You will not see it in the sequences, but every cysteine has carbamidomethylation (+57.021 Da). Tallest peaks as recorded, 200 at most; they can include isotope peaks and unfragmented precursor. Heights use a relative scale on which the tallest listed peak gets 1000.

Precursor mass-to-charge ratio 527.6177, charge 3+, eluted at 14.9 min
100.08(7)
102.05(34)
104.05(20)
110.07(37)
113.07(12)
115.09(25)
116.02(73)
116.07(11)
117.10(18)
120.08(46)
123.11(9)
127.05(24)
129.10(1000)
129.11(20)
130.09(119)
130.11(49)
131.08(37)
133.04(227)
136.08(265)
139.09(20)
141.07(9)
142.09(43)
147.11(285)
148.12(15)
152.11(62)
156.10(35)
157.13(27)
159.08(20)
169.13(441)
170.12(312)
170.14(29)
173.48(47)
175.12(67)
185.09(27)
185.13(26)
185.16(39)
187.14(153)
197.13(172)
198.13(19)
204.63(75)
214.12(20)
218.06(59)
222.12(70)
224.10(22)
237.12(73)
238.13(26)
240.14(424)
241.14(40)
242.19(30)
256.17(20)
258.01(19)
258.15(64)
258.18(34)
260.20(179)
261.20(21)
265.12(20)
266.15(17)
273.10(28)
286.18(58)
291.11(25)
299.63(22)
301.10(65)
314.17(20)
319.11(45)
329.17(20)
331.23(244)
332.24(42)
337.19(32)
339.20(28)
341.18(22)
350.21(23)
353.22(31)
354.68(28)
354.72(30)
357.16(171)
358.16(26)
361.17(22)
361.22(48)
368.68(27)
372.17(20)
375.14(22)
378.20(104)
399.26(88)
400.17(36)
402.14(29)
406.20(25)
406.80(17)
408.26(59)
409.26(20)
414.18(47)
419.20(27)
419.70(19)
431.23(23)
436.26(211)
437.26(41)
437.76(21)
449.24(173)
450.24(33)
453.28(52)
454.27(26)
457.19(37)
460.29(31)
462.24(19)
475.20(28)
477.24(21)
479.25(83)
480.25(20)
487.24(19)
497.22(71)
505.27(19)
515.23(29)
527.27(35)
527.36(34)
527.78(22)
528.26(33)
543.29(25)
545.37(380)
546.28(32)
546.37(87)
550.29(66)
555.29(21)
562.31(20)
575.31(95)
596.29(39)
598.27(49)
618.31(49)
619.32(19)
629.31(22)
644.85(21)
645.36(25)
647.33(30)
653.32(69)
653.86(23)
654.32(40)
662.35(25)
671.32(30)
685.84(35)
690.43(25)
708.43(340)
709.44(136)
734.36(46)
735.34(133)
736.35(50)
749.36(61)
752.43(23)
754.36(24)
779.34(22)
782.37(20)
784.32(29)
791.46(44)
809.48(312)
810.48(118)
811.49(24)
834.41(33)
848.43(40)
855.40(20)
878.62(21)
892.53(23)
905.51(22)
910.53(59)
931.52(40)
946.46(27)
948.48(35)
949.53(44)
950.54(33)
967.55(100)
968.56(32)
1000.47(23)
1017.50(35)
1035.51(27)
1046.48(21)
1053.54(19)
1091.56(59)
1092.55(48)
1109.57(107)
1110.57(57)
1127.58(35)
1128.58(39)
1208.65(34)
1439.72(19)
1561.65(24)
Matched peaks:
mz,ion
102.05,a1
129.10,y1-18
130.09,y1-17
130.11,y1-18+i
133.04,immonium C(cam)
136.08,immonium Y
147.11,y1
148.12,y1+i
240.14,b2-18
241.14,b2-18+i
242.19,y2-18
258.15,b2
260.20,y2
261.20,y2+i
301.10,int. CGT-18
319.11,int. CGT
331.23,y3
332.24,y3+i
337.19,b3-18
354.72,y5(2+)
357.16,int. PVC
358.16,int. PVC+i
399.26,int. K[hydroxyisobutyryl]AL
414.18,int. PVCG
436.26,b4-18
449.24,int. YK[hydroxyisobutyryl]A
450.24,int. YK[hydroxyisobutyryl]A+i
454.27,b4
479.25,int. TYK[hydroxyisobutyryl]
480.25,int. TYK[hydroxyisobutyryl]+i
515.23,int. PVCGT
527.36,y4-18
545.37,y4
546.37,y4+i
550.29,int. TYK[hydroxyisobutyryl]A
555.29,y9-18(2+)
596.29,b5-18
653.32,b6-18
662.35,y11(2+)
671.32,b6
708.43,y5
709.44,y5+i
754.36,b7-18
791.46,y6-18
809.48,y6
810.48,y6+i
855.40,b8-18
910.53,y7
949.53,y8-18
967.55,y8
968.56,y8+i
1109.57,y9-18
1110.57,y9-18+i
1127.58,y9
1128.58,y9+i
1208.65,y10-18
Interpretation: EKPVCGTTYK[hydroxyisobutyryl]ALK
Estimated confidence: 90%
PTMs: hydroxyisobutyrylation on K10
Calculated mass: 1579.8280 Da
Mass error: +2.1 ppm
Matched intensity: 56%
Bond coverage: 10 of 12
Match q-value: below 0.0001
Protein: Caprin-1 (Caprin1, Q60865)
Protein's organism: Mus musculus
Precursor neutral mass: 1579.831 Da

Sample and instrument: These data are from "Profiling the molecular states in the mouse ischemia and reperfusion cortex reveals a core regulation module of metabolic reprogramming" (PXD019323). organism=Mus musculus. Proteolysis: trypsin. Run on Q Exactive Plus, fragmented with HCD.